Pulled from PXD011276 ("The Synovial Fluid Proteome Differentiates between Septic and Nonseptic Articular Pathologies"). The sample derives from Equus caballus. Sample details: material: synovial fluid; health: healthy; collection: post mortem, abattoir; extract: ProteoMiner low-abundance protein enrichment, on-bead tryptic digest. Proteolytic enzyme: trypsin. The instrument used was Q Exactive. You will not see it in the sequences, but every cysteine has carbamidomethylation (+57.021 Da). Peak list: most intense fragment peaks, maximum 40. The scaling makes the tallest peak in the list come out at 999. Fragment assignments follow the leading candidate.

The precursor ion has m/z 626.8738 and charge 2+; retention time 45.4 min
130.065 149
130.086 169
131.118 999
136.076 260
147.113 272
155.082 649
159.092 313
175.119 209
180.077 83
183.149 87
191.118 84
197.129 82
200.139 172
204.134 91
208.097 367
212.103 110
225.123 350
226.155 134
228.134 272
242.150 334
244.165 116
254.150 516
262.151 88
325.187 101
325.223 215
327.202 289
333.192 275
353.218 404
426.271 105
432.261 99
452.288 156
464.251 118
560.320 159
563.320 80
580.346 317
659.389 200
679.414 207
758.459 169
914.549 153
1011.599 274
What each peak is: {"147.113": "y1", "333.192": "y2", "432.261": "y3", "560.320": "y4", "659.389": "y5", "758.459": "y6", "914.549": "y8", "1011.599": "y9", "242.150": "b2", "130.086": "y1-NH3", "225.123": "b2-NH3", "254.150": "internal PGV", "327.202": "internal VVQ", "353.218": "internal PGVV", "426.271": "internal VVVQ", "452.288": "internal PGVVV", "580.346": "internal PGVVVQ", "159.092": "imm(W)"}
Shortlist:
1. LQPGVVVQVWK (prob. 0.99)
Calculated monoisotopic mass: 1251.7339 Da
Precursor mass error: -0.7 ppm
Matched intensity: 49%
Cleavages seen: 8 of 10
Protein match: Beta-hexosaminidase (HEXB, F6VE62)
Protein's organism: Equus caballus
Order taken from the database: L1-Q2, G4-V5